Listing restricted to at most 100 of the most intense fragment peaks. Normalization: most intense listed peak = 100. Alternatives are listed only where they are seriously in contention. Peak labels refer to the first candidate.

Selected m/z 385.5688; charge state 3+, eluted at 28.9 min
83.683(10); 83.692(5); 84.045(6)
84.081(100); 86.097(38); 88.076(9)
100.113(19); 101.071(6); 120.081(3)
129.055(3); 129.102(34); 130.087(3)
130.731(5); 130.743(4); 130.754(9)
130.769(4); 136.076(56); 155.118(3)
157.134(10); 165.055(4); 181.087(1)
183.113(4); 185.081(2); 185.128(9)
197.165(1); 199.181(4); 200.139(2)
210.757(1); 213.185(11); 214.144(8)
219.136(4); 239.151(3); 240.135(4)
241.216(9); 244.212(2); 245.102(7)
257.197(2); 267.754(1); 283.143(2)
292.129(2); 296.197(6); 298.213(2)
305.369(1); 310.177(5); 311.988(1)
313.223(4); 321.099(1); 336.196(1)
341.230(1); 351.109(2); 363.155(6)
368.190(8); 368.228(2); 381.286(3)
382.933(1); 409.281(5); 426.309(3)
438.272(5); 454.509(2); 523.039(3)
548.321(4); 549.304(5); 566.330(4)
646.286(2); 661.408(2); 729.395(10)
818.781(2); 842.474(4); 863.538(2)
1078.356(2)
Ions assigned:
y2 +KY: 310.177
y3 +K: 438.272
y4 +Q: 566.330
y5 +Y: 729.395
y6 +I: 842.474
b2 +KA: 200.139
b3 +L: 313.223
b4 +I: 426.309
y4-H2O: 548.321
y4-NH3: 549.304
b2-NH3: 183.113
b3-NH3: 296.197
b4-NH3: 409.281
internal ALI: 298.213
immonium Q-NH3: 84.045
immonium K-NH3: 84.081
immonium L/I: 86.097
immonium Q: 101.071
immonium Y: 136.076
Sequence: KALIYQKKY
Match probability: 99%
Modifications: none | Error: -1.2 ppm | Backbone bonds with an ion: 6 of 8 | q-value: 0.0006 | Neutral mass: 1153.685 Da | Order not shown by the fragments: K1-A2, K8-Y9

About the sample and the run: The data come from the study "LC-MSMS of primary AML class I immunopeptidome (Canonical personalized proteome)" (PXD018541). Biological source: Homo sapiens. Sample conditions: material: leukemic blasts; clinical group: acute myeloid leukemia; extract: MHC class I peptides. These peptides were analyzed without prior protease digestion. Mass spectrometer: Q Exactive HF.